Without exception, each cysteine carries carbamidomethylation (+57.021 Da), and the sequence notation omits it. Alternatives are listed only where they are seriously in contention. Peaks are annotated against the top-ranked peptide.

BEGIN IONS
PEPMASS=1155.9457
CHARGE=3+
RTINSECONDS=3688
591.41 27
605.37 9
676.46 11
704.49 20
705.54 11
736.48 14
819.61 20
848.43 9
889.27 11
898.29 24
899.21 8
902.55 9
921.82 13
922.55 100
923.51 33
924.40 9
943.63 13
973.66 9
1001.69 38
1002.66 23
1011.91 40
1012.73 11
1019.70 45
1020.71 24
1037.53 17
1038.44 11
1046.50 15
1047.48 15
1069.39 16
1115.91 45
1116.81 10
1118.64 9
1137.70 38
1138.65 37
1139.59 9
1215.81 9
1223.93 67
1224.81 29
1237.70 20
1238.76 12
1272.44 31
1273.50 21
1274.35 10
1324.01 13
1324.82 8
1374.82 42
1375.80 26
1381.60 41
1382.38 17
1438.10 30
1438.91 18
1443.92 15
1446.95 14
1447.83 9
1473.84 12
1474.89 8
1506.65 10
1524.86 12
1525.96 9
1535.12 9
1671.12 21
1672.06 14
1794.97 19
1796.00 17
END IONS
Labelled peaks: y6 736.48; y8 922.55; y9 1037.53; y11 1237.70; y12 1374.82; y13 1473.84; y16 1794.97; y16^2+ 898.29; y18^2+ 1011.91; y22^2+ 1223.93; y25^2+ 1381.60; y25^3+ 921.82; b6 591.41; b7 704.49; b8 819.61; b10 1019.70; b14 1443.92; y10-18 1118.64; b9-18 902.55; b10-18 1001.69; b7 13C 705.54; y8 13C 923.51; b10-18 13C 1002.66; b10 13C 1020.71; y9 13C 1038.44; y11 13C 1238.76; y12 13C 1375.80; y13 13C 1474.89; y16 13C 1796.00
Best candidate: VLIAGHLDTVPIVDN(+0.98)LPSHVHTVDGEEYLVGR (more likely than not, 70%)
Observed mass: 3464.815 Da

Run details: The sample is from Cutibacterium granulosum DSM 20700. The protein sample was treated with trypsin for digestion. For these measurements the instrument was Orbitrap Fusion Lumos and fragmentation was done by CID. Low-resolution MS/MS; allow 0.5 m/z on fragment masses.